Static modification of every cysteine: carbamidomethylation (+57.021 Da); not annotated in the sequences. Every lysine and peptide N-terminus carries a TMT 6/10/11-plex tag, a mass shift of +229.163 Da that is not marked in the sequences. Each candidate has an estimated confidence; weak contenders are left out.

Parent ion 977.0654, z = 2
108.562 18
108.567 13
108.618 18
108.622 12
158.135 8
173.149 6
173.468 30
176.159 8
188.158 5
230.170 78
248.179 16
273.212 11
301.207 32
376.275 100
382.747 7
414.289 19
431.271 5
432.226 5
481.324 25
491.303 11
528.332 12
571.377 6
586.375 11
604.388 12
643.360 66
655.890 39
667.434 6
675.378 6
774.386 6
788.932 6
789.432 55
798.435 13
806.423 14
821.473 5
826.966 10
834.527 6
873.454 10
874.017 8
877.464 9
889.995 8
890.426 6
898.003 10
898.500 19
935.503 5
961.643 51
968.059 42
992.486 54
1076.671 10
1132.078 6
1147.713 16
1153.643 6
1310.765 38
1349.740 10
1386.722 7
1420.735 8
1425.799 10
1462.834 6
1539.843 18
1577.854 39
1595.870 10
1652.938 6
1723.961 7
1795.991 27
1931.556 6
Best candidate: ALNDYADKLDK
Assignment confidence: 99%
Next best: none
Modified residues: only the fixed ones; Theoretical neutral mass: 1952.1187 Da; Matched intensity: 68%; Bonds covered: 10 of 10; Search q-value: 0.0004; Neutral mass: 1952.116 Da
Annotation:
mz,ion
230.17,cleaved tag
273.21,a1
301.21,b1
376.28,y1
414.29,b2
491.30,y2
528.33,b3
586.38,y3-H2O
604.39,y3
643.36,b4
655.89,y7++
675.38,b8++
789.43,b10++
806.42,b5
826.97,y10++
877.46,b6
961.64,y4
968.06,p-H2O++
992.49,b7
1076.67,y5
1147.71,y6
1310.77,y7
1349.74,b8
1425.80,y8
1462.83,b9
1539.84,y9
1577.85,b10
1652.94,y10

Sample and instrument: Species: Thermochaetoides thermophila. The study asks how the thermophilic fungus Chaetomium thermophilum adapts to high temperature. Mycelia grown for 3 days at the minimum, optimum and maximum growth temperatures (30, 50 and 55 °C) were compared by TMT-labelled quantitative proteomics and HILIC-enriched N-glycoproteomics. Experimental condition: strain: CGMCC 3.17990; material: mycelium; medium: CCM medium; time: 3 days growth; temperature: 30, 50 and 55 °C mixed in one TMT set; fraction: 2. Protease used: trypsin. The mass spectrometer used was Q Exactive Plus, with HCD as the fragmentation method.